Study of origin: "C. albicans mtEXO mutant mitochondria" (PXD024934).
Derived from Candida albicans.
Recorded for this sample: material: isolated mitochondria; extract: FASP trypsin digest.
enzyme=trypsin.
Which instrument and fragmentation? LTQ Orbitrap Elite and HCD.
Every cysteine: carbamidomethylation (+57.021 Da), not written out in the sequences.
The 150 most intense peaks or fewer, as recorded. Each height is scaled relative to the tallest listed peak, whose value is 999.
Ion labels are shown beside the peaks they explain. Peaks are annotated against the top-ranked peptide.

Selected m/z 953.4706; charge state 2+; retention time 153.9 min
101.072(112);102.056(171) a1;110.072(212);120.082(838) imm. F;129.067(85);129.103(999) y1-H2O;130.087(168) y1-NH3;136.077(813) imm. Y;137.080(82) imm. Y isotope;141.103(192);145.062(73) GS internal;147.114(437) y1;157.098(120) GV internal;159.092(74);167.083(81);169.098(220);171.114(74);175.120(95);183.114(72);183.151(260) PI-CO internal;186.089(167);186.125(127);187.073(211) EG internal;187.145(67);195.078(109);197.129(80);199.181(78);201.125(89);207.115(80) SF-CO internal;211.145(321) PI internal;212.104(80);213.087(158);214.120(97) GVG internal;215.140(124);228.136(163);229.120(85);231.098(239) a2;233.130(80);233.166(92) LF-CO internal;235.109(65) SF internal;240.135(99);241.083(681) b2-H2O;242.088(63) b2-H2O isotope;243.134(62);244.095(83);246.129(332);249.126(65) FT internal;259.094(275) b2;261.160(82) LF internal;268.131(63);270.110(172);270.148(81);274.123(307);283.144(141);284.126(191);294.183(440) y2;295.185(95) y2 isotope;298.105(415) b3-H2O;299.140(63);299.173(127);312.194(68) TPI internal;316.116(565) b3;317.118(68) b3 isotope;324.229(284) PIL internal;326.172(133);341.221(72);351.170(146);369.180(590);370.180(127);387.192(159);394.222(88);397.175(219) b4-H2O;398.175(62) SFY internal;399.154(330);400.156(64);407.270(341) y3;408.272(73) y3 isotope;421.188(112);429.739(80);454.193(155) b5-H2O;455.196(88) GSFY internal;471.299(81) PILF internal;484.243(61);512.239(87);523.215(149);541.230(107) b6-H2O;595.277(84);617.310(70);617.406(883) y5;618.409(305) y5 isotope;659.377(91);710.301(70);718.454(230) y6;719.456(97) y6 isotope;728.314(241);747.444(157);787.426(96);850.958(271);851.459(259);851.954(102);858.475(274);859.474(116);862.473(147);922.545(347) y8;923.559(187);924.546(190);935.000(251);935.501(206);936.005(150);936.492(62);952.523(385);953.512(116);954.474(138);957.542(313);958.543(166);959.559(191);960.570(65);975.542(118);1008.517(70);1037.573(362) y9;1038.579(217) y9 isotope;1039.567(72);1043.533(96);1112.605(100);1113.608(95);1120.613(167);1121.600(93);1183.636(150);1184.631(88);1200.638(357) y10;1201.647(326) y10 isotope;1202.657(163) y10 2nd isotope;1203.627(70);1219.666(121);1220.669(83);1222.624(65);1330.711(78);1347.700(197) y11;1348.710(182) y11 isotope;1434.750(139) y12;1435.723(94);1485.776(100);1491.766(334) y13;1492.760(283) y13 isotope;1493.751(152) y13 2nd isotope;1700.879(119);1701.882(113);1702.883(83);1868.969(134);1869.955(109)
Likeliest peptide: EEGVGSFYN(+0.98)GFTPILFK
P(correct): 99%
Modified residues: deamidation on N9; Molecular formula: C91H128N18O27; Monoisotopic mass: 1904.9196 Da; Share of listed intensity explained: 51%